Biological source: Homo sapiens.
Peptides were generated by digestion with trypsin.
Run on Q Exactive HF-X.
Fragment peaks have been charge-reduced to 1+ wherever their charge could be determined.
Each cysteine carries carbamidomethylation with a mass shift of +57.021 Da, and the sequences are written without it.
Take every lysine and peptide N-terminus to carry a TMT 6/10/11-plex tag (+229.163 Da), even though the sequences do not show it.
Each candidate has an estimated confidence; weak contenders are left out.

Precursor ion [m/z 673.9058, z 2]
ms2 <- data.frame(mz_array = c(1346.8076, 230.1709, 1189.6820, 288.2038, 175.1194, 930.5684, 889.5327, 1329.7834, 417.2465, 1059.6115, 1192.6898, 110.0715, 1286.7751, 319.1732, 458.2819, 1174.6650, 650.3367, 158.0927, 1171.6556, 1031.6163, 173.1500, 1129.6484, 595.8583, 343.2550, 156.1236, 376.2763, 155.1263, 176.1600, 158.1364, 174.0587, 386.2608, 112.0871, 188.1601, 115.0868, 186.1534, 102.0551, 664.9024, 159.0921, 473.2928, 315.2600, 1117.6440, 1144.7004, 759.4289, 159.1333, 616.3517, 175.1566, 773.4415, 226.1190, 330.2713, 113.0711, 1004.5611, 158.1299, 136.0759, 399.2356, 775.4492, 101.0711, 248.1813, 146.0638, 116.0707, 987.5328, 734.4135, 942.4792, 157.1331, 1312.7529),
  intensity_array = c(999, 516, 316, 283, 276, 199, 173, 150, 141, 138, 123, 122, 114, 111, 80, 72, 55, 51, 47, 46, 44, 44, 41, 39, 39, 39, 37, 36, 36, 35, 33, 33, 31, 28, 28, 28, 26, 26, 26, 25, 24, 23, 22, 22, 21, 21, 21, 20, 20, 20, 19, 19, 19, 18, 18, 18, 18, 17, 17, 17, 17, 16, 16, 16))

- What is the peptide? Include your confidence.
  LDKDEIR
Match confidence: 0.95

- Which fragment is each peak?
  parent 1346.8076
cleaved tag 230.1709
y2 288.2038
y1 175.1194
b4 930.5684
y5 889.5327
y3 417.2465
b5 1059.6115
b2 458.2819
y1-NH3 158.0927
a5 1031.6163
b1 343.2550
R-NH3 immonium 112.0871
E immonium 102.0551
parent-H2O(2+) 664.9024
a1 315.2600
y6 1004.5611
y3-H2O 399.2356
y6-NH3 987.5328

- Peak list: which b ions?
  b1, b2, b4 and b5.

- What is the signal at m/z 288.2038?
  The signal at m/z 288.2038 corresponds to y2, namely the last 2 residues (IR), charge 1+.